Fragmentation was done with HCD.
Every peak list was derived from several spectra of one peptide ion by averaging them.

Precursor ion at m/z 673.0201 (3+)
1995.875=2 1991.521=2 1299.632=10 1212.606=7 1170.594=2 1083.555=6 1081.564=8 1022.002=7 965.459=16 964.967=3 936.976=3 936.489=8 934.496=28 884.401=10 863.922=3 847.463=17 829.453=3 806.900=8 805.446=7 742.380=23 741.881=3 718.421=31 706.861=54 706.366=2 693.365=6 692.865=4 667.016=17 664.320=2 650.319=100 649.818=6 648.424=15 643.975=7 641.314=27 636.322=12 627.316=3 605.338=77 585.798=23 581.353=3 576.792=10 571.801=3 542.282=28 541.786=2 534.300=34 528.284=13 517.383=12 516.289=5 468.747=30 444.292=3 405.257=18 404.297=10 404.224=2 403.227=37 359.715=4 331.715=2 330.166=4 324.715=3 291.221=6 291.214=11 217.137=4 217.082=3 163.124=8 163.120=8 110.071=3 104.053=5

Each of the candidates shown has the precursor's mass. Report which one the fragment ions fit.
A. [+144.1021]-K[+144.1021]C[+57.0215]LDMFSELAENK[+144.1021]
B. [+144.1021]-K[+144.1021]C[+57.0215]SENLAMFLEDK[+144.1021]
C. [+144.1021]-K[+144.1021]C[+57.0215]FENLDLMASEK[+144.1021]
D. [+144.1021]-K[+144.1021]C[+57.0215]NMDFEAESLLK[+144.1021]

A fits best.

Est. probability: 99%
Fragment ions: {"104.053": "imm. M", "217.082": "internal SE", "291.214": "y1", "330.166": "internal SEL", "359.715": "y5^2", "403.227": "b4^2", "405.257": "y2", "468.747": "b5^2", "516.289": "y3-H2O", "534.300": "y3", "542.282": "b6^2", "576.792": "b7-H2O^2", "585.798": "b7^2", "605.338": "y4", "641.314": "b8-H2O^2", "650.319": "b8^2", "664.320": "y10^2", "667.016": "p-H2O^3", "706.861": "b9^2", "718.421": "y5", "742.380": "b10^2", "805.446": "b4", "806.900": "b11^2", "829.453": "y6-H2O", "847.463": "y6", "863.922": "b12^2", "934.496": "y7", "936.489": "b5", "1081.564": "y8", "1083.555": "b6", "1170.594": "b7", "1212.606": "y9", "1299.632": "b8"}